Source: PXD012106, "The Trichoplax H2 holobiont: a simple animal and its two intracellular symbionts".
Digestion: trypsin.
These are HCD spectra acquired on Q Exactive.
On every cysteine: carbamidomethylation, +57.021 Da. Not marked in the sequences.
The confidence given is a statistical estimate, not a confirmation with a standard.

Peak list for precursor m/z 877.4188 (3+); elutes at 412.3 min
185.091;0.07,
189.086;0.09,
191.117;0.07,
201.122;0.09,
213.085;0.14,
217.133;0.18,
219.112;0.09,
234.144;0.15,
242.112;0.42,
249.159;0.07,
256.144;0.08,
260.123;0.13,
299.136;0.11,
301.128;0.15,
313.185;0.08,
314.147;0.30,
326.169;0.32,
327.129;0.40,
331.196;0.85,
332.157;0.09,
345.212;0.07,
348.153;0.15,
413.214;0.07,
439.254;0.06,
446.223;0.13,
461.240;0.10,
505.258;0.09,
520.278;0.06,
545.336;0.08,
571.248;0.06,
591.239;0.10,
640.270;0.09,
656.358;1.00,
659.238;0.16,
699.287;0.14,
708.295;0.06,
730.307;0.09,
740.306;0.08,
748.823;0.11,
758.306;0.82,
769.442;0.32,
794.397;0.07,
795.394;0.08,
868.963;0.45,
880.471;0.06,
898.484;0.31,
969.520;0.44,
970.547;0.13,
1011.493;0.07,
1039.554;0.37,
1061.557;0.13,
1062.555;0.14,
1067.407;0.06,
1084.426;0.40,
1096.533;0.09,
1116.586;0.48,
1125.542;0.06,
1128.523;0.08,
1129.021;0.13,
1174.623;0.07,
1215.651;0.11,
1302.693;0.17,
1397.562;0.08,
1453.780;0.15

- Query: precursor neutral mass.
  First m/z − 1.00728, then × 3: 2629.235 Da.

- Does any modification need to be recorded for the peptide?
  No, none to report.

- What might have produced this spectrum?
    YHNEDVPDNPFSVFAELPLDPSK: 99%

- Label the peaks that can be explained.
  185.091 is int(PS) | 191.117 is int(FA-28) | 213.085 is int(PD) | 219.112 is int(FA) | 234.144 is y2 | 301.128 is b2 | 313.185 is y3-18 | 314.147 is int(PFS-18) | 326.169 is int(PLD) | 327.129 is int(PDN) | 331.196 is y3 | 332.157 is int(PFS) | 348.153 is int(FAE) | 439.254 is int(LPLD) | 446.223 is y4 | 461.240 is int(FAEL) | 571.248 is int(PDNPF) | 591.239 is b10(2+) | 656.358 is y6 | 659.238 is b5 | 699.287 is b12-18(2+) | 708.295 is b12(2+) | 730.307 is a6 | 748.823 is b13-18(2+) | 758.306 is b6 | 769.442 is y7 | 880.471 is y8-18 | 898.484 is y8 | 969.520 is y9 | 1067.407 is b9-17 | 1084.426 is b9 | 1116.586 is y10 | 1215.651 is y11 | 1302.693 is y12 | 1397.562 is b12-18